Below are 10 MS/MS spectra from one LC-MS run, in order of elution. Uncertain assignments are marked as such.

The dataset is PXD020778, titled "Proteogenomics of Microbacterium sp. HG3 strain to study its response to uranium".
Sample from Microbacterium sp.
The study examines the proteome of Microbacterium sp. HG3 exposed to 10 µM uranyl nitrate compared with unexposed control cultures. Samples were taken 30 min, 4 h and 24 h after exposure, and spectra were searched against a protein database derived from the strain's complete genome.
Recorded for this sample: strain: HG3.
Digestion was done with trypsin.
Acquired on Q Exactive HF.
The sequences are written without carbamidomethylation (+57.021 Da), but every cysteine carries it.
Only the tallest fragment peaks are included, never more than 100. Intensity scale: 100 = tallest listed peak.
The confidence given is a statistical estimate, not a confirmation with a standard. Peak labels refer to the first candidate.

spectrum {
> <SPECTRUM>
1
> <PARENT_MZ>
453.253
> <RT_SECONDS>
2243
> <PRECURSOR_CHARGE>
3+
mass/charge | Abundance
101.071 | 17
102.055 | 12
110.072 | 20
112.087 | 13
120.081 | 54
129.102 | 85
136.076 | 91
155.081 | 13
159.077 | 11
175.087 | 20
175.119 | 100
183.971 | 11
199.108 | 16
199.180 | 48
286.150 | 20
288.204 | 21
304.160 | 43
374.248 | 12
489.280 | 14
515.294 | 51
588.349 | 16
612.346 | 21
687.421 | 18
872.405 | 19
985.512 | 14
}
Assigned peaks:
- imm. E, 102.055
- imm. R-NH3, 112.087
- y1, 175.119
- b2, 199.108
- b5++, 286.150
- y2, 304.160
- y9-H2O, 985.512
Peptide candidates: {"TPRESASVLLER": 0.60, "another sequence or form": 0.40}
Observed mass: 1356.737 Da

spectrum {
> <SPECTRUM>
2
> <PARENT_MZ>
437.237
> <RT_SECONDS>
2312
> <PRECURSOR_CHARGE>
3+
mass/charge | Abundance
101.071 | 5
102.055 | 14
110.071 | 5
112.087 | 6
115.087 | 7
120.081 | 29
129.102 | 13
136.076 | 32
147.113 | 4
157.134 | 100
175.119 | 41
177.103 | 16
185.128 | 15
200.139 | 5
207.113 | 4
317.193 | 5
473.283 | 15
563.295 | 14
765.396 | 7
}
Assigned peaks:
- imm. Q, 101.071
- imm. E, 102.055
- imm. R-NH3, 112.087
- imm. F, 120.081
- imm. Y, 136.076
- a2, 157.134
- y1, 175.119
- b2, 185.128
- y4, 473.283
- y9++, 563.295
- y6, 765.396
Peptide candidates: {"ALGFRYEGLQR": 0.60, "another sequence or form": 0.40}
Observed mass: 1308.689 Da

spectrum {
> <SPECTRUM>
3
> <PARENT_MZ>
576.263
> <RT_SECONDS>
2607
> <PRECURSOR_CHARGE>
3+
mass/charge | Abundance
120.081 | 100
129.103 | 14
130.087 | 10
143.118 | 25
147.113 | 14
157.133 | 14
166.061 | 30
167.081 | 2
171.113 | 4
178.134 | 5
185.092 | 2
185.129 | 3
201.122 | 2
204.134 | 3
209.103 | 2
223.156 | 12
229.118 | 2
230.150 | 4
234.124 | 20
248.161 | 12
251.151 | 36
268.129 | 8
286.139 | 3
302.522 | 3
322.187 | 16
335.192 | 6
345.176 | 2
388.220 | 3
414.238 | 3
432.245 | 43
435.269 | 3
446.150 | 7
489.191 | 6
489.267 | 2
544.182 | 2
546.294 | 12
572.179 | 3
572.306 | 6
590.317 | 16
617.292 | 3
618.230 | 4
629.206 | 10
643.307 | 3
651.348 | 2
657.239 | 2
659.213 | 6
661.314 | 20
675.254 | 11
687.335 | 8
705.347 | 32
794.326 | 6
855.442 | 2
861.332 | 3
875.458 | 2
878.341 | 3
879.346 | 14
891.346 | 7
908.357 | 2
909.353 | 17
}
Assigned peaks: none
Peptide candidates: no reliable match
Observed mass: 1725.767 Da

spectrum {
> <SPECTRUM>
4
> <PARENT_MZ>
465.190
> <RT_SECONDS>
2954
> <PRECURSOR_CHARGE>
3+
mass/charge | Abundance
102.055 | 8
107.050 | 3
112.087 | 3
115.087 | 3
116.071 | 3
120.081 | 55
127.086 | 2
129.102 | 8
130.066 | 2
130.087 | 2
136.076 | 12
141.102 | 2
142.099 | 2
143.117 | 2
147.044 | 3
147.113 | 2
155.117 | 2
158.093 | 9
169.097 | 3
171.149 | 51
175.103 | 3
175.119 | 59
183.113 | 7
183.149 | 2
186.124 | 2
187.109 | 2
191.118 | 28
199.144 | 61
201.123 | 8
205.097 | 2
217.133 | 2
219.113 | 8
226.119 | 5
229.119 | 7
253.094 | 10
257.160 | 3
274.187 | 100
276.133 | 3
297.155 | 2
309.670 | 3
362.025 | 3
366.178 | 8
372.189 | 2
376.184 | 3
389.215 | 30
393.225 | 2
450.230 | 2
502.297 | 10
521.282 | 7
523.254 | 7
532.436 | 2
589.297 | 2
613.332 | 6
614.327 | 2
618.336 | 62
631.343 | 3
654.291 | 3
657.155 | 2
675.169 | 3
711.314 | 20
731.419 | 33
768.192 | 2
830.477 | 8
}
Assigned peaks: none
Peptide candidates: not identified
Observed mass: 1392.548 Da

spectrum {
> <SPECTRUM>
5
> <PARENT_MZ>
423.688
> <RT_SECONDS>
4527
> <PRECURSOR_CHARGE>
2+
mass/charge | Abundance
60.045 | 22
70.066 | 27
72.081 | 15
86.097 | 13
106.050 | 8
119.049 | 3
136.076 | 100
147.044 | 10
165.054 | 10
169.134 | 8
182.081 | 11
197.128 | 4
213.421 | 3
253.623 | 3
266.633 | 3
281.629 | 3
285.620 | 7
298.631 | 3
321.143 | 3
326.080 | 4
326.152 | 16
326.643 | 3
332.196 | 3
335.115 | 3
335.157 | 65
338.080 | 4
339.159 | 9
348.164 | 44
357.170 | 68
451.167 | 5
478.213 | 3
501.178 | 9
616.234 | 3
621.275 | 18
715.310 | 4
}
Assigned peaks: none
Peptide candidates: unidentified
Observed mass: 845.361 Da

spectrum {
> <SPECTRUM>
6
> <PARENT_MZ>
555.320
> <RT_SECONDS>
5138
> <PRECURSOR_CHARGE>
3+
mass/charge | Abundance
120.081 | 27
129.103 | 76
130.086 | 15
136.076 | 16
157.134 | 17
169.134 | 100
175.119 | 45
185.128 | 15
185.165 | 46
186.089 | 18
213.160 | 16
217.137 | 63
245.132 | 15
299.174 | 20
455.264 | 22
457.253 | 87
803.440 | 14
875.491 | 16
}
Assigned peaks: none
Peptide candidates: no reliable match
Observed mass: 1662.938 Da

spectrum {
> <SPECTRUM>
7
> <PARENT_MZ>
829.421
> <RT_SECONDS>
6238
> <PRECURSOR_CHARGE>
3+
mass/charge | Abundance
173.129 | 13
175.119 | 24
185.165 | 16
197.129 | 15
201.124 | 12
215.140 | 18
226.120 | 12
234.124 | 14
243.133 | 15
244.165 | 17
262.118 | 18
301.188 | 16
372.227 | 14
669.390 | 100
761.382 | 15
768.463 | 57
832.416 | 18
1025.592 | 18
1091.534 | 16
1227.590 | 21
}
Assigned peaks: none
Peptide candidates: no confident match
Observed mass: 2485.241 Da

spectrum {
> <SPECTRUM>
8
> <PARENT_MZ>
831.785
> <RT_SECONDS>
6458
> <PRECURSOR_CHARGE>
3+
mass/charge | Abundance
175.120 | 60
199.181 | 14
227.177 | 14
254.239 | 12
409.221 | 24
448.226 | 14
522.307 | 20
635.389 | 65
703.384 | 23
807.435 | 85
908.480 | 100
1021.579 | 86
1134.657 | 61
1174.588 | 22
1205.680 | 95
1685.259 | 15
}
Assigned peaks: none
Peptide candidates: no reliable match
Observed mass: 2492.333 Da
Some peaks fit a peptide that may have been co-isolated: GVPAAHAVWGNNIAILTGDILFSR (3+), giving y1 175.120, y3 409.221, y4 522.307, y5 635.389, b8 703.384, y7 807.435, y8 908.480, y10 1134.657

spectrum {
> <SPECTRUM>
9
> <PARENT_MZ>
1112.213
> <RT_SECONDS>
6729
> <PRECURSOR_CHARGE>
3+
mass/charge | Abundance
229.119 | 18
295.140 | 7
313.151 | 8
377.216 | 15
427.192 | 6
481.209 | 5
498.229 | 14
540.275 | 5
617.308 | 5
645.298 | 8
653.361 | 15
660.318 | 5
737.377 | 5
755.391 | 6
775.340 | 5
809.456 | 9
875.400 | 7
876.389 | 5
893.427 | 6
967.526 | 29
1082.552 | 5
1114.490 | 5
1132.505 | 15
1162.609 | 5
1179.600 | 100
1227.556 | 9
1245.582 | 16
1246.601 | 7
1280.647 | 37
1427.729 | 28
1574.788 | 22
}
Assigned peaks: none
Peptide candidates: no confident match
Observed mass: 3333.617 Da

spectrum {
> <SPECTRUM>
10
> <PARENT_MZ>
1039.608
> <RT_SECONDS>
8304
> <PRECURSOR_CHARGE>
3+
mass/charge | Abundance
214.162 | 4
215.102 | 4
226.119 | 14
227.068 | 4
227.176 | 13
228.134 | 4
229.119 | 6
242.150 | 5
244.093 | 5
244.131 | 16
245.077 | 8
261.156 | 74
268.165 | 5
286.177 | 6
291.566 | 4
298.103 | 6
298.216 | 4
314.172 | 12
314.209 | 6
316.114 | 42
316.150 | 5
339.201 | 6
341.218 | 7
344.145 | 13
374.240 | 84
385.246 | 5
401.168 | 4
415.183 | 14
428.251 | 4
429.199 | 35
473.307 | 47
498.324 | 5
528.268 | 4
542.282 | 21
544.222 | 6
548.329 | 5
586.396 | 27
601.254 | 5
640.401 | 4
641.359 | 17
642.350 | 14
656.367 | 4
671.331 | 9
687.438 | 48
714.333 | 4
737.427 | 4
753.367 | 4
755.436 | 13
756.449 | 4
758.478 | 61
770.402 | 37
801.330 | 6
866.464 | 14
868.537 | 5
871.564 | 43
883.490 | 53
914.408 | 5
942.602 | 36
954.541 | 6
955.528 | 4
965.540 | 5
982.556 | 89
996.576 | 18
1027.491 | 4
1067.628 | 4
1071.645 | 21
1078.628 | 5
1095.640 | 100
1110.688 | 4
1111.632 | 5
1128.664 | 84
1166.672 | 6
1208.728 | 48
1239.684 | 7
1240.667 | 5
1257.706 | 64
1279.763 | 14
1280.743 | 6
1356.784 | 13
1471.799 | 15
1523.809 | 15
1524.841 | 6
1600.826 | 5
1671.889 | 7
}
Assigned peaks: none
Peptide candidates: unassigned
Observed mass: 3115.802 Da